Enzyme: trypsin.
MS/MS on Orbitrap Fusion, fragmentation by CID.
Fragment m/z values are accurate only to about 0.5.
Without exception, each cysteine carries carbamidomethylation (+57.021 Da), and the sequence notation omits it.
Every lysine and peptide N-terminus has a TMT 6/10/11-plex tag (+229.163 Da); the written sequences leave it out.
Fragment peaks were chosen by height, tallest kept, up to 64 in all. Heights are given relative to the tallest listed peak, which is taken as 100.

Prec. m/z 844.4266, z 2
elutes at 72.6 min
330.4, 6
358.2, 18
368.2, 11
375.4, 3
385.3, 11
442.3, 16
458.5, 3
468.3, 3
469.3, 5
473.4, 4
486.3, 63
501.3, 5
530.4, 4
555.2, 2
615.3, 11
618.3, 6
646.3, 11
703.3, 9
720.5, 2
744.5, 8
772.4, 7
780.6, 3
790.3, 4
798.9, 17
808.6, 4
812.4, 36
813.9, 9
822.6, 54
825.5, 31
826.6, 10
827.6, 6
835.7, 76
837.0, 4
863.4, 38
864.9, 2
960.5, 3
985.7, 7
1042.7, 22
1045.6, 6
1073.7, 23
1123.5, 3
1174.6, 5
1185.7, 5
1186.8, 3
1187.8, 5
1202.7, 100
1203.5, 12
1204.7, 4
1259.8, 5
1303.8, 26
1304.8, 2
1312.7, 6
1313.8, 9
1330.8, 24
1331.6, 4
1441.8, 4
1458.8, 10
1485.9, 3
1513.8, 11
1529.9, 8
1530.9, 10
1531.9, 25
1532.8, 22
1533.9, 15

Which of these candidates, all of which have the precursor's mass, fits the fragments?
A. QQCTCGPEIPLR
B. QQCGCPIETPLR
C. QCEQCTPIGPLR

B. Ion matches (b and y): 9 for A, 16 for B and 7 for C.

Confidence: firm, 99%
Peak labels: a1 at 330.4, b1 at 358.2, y3-NH3 at 368.2, y3 at 385.3, a2 at 458.5, y4 or b2 at 486.3, y5 at 615.3, a3 at 618.3, b3 at 646.3, b4 at 703.3, y7-NH3 at 808.6, y7 at 825.5, y7 iso1 at 826.6, p-H2O²⁺ at 835.7, b5 at 863.4, b6 at 960.5, y8 at 985.7, y9 at 1042.7, a7 at 1045.6, b7 at 1073.7, a8 at 1174.6, y10 at 1202.7, y10 iso1 at 1203.5, b9 at 1303.8, b9 iso1 at 1304.8, y11-H2O at 1312.7, y11-NH3 at 1313.8, y11 at 1330.8, y11 iso1 at 1331.6, a11 at 1485.9, b11 at 1513.8